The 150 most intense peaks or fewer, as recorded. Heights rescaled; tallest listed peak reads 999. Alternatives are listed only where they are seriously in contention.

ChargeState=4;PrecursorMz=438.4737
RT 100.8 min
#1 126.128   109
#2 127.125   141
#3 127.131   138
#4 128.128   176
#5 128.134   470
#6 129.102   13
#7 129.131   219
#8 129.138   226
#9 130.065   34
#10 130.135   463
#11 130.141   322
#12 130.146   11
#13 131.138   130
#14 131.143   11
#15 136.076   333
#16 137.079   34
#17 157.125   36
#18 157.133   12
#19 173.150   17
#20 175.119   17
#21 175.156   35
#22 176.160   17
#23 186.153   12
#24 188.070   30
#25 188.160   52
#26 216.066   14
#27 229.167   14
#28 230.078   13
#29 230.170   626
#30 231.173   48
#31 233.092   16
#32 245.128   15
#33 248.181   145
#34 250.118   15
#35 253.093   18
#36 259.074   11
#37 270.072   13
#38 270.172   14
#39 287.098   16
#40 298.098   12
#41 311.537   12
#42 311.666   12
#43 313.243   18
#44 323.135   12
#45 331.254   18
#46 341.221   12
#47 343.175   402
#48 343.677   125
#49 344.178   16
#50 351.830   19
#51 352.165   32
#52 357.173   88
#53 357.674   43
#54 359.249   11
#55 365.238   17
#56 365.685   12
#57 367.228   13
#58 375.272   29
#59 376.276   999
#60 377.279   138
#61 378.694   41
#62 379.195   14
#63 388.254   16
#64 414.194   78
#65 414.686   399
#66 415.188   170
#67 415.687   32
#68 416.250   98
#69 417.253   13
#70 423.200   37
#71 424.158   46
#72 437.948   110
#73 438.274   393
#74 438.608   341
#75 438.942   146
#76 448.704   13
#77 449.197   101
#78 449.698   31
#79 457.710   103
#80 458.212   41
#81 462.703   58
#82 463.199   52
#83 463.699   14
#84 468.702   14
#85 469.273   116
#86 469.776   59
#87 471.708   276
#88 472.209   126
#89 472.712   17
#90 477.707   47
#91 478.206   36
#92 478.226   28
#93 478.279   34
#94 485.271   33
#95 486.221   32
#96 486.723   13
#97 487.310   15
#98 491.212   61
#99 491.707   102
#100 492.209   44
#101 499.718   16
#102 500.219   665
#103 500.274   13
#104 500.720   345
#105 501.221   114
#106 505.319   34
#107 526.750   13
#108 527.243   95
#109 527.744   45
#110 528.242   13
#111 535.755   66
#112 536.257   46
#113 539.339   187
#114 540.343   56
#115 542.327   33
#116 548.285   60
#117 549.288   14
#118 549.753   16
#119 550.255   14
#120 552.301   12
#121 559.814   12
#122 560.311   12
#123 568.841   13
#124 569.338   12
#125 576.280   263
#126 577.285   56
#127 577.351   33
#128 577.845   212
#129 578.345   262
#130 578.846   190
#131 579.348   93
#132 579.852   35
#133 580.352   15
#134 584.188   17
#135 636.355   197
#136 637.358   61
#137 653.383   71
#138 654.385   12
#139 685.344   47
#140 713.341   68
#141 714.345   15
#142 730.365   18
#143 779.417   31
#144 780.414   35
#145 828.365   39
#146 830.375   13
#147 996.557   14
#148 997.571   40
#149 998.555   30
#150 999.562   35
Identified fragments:
376.276 y1 +K(+229.16)
539.339 y2 +Y
270.172 y2^2+
653.383 y3 +N
416.250 b1 +(+229.16)-W
576.280 b2 +C(+57.02)
713.341 b3 +H
357.173 b3^2+
828.365 b4 +D
414.686 b4^2+
471.708 b5^2+ +N
500.219 b6^2+ +G
549.753 b7^2+ +V
359.249 y1-NH3
636.355 y3-NH3
462.703 b5-H2O^2+
491.212 b6-H2O^2+
491.707 b6-NH3^2+
388.254 a1
548.285 a2
685.344 a3
230.078 internal-DN
253.093 internal-HD
287.098 internal-DNG
298.098 internal-C(+57.02)H
424.158 internal-HDNG
136.076 immonium Y
230.170 cleaved tag
126.128 reporter ion
127.125 reporter ion
127.131 reporter ion
128.128 reporter ion
128.134 reporter ion
129.131 reporter ion
129.138 reporter ion
130.135 reporter ion
130.141 reporter ion
130.146 reporter ion
131.138 reporter ion
131.143 reporter ion
137.079 immonium Y isotope
231.173 cleaved tag isotope
357.674 b3^2+ isotope
377.279 y1 isotope
415.188 b4^2+ isotope
415.687 b4^2+ 2nd isotope
417.253 b1 isotope
472.209 b5^2+ isotope
472.712 b5^2+ 2nd isotope
492.209 b6-NH3^2+ isotope
500.720 b6^2+ isotope
501.221 b6^2+ 2nd isotope
540.343 y2 isotope
549.288 a2 isotope
550.255 b7^2+ isotope
577.285 b2 isotope
637.358 y3-NH3 isotope
654.385 y3 isotope
714.345 b3 isotope
Top hit: (+229.16)-WC(+57.02)HDNGVNYK(+229.16) [99%]
Molecular formula: C72[13C]8H117N19[15N]2O21S | Mass error: -0.3 ppm | Matched intensity: 65% | Protein: Fibronectin (FN1, P02751) | Taxon: Homo sapiens | Observed mass: 1749.866 Da | Residues whose order the peaks leave open: none

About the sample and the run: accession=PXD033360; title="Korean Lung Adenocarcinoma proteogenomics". This sample is of Homo sapiens origin. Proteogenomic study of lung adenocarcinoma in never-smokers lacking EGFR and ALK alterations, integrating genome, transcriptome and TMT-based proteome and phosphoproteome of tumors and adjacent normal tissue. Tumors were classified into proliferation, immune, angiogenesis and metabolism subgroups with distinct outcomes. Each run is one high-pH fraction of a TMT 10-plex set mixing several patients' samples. Proteins were proteolysed with trypsin. Acquisition details: instrument Q Exactive, fragmentation HCD.